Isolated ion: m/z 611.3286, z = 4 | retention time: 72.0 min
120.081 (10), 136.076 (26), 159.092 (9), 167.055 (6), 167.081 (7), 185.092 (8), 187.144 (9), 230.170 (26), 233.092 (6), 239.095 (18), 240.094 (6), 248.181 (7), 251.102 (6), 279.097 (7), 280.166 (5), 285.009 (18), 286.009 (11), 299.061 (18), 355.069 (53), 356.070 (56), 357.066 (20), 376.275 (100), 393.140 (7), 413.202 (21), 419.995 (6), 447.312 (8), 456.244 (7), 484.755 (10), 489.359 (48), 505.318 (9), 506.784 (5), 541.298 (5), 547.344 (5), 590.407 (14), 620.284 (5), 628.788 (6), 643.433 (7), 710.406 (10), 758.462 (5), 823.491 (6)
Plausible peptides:
  YDNLEFHHLSIPSLDATLK(tmt)	90%
Molecular formula: C109[13C]4H173N26[15N]O33; Calculated mass: 2441.2794 Da; Share of listed intensity explained: 46%; Backbone bonds with an ion: 6 of 18; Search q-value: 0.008; From protein: Hemocyanin type 1 (A0A7R6RYX0); Position in protein: 1541-1559; Residues the ladder does not order: Y1-D2, L4-S10, I11-A16
Fragment assignments:
ion	m/z
imm. F	120.081
imm. Y	136.076
tag ion	230.170
a2	251.102
b2	279.097
y1	376.275
b3	393.140
int. PSLD	413.202
y2	489.359
y3	590.407
b10^2	628.788
y4-H2O	643.433
y5-H2O	758.462

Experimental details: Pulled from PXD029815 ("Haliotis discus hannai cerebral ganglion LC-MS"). Derived from Haliotis discus hannai. The study asks why abalone movement behaviour differs between day and night. Cerebral ganglia of Haliotis discus hannai were collected at midnight (group D) and noon (group L) and compared by TMT quantitative proteomics; the labelled peptide mix was fractionated into 10 fractions, each run once. Sample details: run type: fraction series; material: cerebral ganglion; time of day: 00:00 (group D) and 12:00 (group L) mixed in TMT set. Proteins were proteolysed with trypsin. Mass spectrometer LTQ FT, fragmentation HCD.